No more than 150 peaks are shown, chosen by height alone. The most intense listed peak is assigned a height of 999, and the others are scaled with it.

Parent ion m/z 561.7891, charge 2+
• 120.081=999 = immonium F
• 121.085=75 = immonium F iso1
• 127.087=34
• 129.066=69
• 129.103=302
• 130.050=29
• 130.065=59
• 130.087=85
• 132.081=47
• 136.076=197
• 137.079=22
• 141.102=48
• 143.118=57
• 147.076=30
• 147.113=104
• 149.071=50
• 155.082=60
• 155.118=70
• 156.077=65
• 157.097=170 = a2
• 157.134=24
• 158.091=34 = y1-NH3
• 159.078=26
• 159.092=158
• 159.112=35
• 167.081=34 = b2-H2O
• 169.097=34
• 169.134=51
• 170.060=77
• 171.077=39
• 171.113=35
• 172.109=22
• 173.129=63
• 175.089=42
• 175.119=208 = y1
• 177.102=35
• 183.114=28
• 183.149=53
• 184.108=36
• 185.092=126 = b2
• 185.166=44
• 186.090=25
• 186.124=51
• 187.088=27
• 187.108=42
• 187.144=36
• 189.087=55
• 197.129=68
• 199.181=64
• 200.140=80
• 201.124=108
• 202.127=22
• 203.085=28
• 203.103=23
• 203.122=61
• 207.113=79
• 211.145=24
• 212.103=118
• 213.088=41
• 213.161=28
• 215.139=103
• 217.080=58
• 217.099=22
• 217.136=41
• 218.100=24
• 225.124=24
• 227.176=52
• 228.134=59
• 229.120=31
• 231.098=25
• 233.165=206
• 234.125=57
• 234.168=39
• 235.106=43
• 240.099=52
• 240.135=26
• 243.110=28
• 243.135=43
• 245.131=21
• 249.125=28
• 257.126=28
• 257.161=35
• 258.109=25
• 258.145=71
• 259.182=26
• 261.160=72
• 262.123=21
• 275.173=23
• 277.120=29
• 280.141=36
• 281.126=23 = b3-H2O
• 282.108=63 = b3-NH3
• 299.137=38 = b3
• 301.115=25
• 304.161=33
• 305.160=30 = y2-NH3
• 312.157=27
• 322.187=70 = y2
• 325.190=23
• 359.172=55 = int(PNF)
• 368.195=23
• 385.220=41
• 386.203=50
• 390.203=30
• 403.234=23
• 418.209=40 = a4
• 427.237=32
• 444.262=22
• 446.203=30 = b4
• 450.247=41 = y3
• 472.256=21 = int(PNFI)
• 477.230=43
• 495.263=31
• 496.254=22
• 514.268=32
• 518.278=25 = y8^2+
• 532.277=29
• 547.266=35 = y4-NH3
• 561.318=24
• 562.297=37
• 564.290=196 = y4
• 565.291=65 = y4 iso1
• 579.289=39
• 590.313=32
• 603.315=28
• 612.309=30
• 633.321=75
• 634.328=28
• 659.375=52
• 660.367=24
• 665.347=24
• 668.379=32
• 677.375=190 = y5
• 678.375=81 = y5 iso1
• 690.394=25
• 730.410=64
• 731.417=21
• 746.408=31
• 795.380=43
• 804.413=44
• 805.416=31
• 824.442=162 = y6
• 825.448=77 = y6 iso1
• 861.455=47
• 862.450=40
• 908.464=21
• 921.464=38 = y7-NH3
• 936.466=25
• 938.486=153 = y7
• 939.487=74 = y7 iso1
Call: SPNFINQFR, confident, 99%
PTMs: none | Precursor error: +1.7 ppm | Explained intensity: 35% | Bond coverage: 8 of 8 | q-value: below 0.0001 | Protein's organism: Mus musculus | Neutral mass: 1121.564 Da | Peptide ends: one end was not made by the enzyme | Order not shown by the fragments: none

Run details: Organism of origin: Mus musculus. Sample details: material: kidney mitochondrial membranes; genotype: wild type; health: healthy; time: age 4-5 weeks. Cleavage enzyme: trypsin. Instrument: Q Exactive HF, HCD.